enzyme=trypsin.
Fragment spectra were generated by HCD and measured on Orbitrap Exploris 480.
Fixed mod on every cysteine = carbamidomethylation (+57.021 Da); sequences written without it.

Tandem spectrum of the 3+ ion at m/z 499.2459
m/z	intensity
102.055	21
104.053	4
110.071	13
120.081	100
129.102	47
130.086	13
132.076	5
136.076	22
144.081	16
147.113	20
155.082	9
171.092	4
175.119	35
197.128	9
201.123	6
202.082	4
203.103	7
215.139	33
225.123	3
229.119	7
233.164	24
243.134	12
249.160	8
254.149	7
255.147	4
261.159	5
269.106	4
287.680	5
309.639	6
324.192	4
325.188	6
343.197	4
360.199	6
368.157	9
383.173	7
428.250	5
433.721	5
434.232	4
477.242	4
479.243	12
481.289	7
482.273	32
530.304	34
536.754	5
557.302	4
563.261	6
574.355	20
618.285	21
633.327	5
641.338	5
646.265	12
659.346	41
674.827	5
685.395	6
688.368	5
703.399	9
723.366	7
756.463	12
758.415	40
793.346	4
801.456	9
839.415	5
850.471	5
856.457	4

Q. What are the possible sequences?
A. TEHMFFEGEKIK [very high, 99%]

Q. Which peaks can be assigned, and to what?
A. imm. E at 102.055, imm. M at 104.053, imm. H at 110.071, imm. F at 120.081, y1-H2O+ at 129.102, y1-NH3+ at 130.086, y1+ at 147.113, a2+ at 203.103, y5++ at 287.680, y6-H2O++ at 343.197, b3+ at 368.157, internal-GEKI at 428.250, y5+ at 574.355, y10++ at 633.327, b5+ at 646.265, y6+ at 703.399, y7+ at 850.471

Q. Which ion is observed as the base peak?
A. m/z: 120.081 | Ion: imm. F | Description: the immonium ion of phenylalanine

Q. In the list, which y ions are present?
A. y1, y5, y6, y7 and y10.

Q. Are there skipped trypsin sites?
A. 1 skipped, after K10.

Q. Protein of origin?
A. Pyruvate, phosphate dikinase (BT_0644, Q8AA21, Bacteroides thetaiotaomicron), residues 596 to 607; it is shared, with other genes numbering 22.